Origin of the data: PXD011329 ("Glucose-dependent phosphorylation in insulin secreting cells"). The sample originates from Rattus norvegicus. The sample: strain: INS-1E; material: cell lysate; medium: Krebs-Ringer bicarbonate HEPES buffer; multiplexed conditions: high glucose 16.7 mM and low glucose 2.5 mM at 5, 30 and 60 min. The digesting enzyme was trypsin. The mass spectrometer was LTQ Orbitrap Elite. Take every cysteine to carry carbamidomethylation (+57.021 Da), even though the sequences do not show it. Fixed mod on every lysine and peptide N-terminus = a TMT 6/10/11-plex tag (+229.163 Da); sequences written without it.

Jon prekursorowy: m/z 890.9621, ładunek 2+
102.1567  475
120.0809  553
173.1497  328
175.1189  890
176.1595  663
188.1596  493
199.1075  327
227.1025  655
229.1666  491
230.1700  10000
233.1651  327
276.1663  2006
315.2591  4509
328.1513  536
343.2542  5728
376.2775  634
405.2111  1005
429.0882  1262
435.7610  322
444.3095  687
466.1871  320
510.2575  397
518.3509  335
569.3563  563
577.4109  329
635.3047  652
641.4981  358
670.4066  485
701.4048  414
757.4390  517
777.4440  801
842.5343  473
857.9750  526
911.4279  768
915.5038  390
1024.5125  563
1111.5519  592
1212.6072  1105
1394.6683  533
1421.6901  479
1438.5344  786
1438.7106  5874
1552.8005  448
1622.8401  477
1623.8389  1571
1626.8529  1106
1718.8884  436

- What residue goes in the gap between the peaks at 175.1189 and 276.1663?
  The match is threonine (T): gap 101.0474, residue mass 101.0477.

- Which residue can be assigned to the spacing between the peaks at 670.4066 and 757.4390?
  The gap amounts to 87.0324; the matching residue is serine (S) at residue mass 87.0320.

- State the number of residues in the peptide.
  Residues: 13.

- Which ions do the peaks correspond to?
  - y1, 175.1189
- y2, 276.1663
- y3, 405.2111
- y5, 635.3047
- y7, 911.4279
- y8, 1024.5125
- y9, 1111.5519
- y10, 1212.6072
- y12, 1438.7106
- b1, 343.2542
- b3, 569.3563
- b4, 670.4066
- b5, 757.4390
- a1, 315.2591
- internal-PET, 328.1513
- imm(F), 120.0809

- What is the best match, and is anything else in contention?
  LPETSLFETEETR
Estimated confidence: 0.99

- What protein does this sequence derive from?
  Lysine--tRNA ligase (Kars1, Q5XIM7), residues 437 to 449 (not unique: other genes encoding it, 1).